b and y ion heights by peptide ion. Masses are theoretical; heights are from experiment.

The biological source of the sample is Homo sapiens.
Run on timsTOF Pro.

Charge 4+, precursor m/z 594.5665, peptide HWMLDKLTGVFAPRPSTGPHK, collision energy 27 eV
-----
1350.728  1493 y13+
998.017  3135 b18++
811.392  2612 b6+
726.391  2761 y14++
683.297  2986 b5+
647.357  2462 y12++
597.823  4775 y11++
568.270  4924 b4+
524.288  5298 y10++
513.266  3879 b8++
462.742  10000 b7++
455.186  4775 b3+
324.146  2537 b2+
-----

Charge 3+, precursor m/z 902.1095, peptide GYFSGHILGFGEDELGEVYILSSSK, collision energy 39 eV
-----
1679.770  2898 b16+
1509.664  5327 b14+
1439.726  5327 y13+
1380.622  1869 b13+
1324.699  3645 y12+
1265.595  4019 b12+
1195.657  4673 y11+
1169.084  4111 y22++
1149.060  841 b21++
1136.552  841 b11+
1125.568  4299 y21++
1092.518  5420 b20++
1082.573  10000 y10+
1079.531  2710 b10+
1035.976  2991 b19++
1025.551  2056 y9+
954.444  4111 b18++
932.462  2056 b9+
904.910  3738 b17++
896.509  3364 y8+
875.441  6636 b8+
840.389  2710 b16++
811.878  4111 b15++
797.440  9253 y7+
762.357  2056 b7+
755.336  8691 b14++
690.815  6357 b13++
662.853  4954 y12++
649.273  5605 b6+
634.377  4111 y6+
598.332  8691 y11++
540.269  1963 b10++
521.293  6821 y5+
408.209  7197 y4+
368.160  7104 b3+
321.177  7476 y3+
221.092  4580 b2+
-----

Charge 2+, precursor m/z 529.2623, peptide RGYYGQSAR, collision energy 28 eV
-----
901.416  5000 y8+
883.406  6001 b8+
812.369  6875 b7+
725.337  10000 b6+
681.331  1250 y6+
597.278  4624 b5+
540.257  6377 b4+
377.193  6377 b3+
246.156  1125 y2+
-----

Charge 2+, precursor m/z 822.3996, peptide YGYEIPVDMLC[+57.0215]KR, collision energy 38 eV
-----
1469.680  659 b12+
1260.644  539 y10+
1181.555  1616 b10+
1131.601  599 y9+
1018.517  10000 y8+
921.464  1857 y7+
822.403  6348 b7+
822.396  3713 y6+
707.369  2935 y5+
626.282  3474 b5+
576.329  4250 y4+
513.198  8086 b4+
384.155  2156 b3+
-----

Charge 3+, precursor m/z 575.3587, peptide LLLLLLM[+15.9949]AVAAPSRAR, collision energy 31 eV
-----
1384.809  2920 y13+
1271.725  885 y12+
749.450  3452 y14++
692.908  4956 y13++
340.259  2124 b3+
227.175  10000 b2+
-----

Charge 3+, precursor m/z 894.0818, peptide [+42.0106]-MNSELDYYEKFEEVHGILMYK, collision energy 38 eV
-----
1462.620  4651 b11+
1365.687  4187 y11+
1267.566  5347 b20++
1254.094  3257 y20++
1218.619  2325 y10+
1197.072  10000 y19++
1153.556  2209 y18++
1089.576  5815 y9+
1089.035  8374 y17++
1058.414  1163 b8+
1032.493  7441 y16++
978.920  5117 b15++
974.979  2441 y15++
960.534  4651 y8+
895.350  1279 b7+
893.448  5698 y14++
861.465  3372 y7+
811.916  5117 y13++
796.335  3140 b12++
732.287  3721 b6+
724.406  3257 y6+
667.385  5581 y5+
617.260  2791 b5+
609.813  8374 y10++
554.301  6162 y4+
504.176  7559 b4+
441.217  4070 y3+
431.236  8374 y7++
375.133  6396 b3+
288.101  2673 b2+
-----